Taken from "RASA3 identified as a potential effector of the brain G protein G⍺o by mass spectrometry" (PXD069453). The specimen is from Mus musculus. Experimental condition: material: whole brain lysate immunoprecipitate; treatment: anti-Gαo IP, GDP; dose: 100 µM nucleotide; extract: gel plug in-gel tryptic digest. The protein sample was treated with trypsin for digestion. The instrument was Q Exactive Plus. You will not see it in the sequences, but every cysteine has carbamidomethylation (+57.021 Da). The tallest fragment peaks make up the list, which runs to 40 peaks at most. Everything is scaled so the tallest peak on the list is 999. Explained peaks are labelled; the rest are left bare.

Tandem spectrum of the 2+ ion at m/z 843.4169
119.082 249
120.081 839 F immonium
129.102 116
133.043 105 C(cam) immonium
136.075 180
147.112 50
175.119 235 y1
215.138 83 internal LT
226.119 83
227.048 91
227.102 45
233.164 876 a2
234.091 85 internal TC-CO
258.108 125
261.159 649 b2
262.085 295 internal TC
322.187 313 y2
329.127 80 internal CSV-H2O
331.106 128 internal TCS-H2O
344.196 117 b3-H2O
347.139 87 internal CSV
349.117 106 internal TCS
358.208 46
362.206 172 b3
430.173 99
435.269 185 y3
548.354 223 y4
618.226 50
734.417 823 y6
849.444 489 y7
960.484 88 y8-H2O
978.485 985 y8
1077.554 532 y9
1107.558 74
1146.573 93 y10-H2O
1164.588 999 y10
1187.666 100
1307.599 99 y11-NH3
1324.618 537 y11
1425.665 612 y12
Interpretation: FLTCSVEDGELIFR
Estimated probability: 99%
Precursor error: +3.7 ppm | Explained intensity: 88% | Backbone bonds with an ion: 11 of 13 | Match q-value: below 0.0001 | Protein: Phytanoyl-CoA hydroxylase-interacting protein (Phyhip, Q8K0S0) | Residues: 264-277 | Observed mass: 1684.819 Da